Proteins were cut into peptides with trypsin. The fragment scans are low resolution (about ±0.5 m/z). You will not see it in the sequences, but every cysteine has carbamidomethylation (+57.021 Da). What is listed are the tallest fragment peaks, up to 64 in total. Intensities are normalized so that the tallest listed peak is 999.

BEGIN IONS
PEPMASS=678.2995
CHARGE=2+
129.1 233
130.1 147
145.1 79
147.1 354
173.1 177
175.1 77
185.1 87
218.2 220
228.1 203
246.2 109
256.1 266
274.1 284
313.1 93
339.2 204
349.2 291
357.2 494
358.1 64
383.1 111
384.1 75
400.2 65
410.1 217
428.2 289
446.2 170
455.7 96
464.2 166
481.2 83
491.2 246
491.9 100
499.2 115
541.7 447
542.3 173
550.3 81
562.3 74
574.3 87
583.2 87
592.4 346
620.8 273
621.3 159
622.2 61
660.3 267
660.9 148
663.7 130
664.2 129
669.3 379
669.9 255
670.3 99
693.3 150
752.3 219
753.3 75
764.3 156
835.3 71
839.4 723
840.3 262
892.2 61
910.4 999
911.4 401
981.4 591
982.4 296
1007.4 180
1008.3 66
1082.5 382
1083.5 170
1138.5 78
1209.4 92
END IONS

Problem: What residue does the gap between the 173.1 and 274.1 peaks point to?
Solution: The spacing of 101.0 matches threonine (T), whose residue mass is 101.0.

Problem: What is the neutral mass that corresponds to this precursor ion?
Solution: A neutral mass of 1354.584 Da follows from (m/z − 1.00728) × 2.

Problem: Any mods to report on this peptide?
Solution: No modifications to list.

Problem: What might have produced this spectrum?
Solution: DGTTAASCKDMAK
Conf.: 0.99
Could also be: none close

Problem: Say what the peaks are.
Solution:
129.1	y1-18
145.1	a2
147.1	y1
173.1	b2
218.2	y2
246.2	a3
256.1	b3-18
274.1	b3
349.2	y3
357.2	b4-18
428.2	b5-18
446.2	b5 or y4-18
455.7	y8^2
464.2	y4
491.2	y9^2
499.2	b6-18
541.7	y10^2
574.3	y5-18
592.4	y5
620.8	y12^2
669.3	precursor-18^2
752.3	y6
753.3	y6 M+1
764.3	b8
839.4	y7
840.3	y7 M+1
910.4	y8
911.4	y8 M+1
981.4	y9
982.4	y9 M+1
1007.4	b10
1008.3	b10 M+1
1082.5	y10
1083.5	y10 M+1
1138.5	b11
1209.4	b12

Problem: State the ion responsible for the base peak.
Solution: The annotation at m/z 910.4 is y8, which stands for the last 8 residues (ASCKDMAK), charge 1+.

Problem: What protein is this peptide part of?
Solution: Mucin-5B (MUC5B, Q9HC84), residues 5236 to 5248.

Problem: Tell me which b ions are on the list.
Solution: b2, b3, b8, b10, b11 and b12.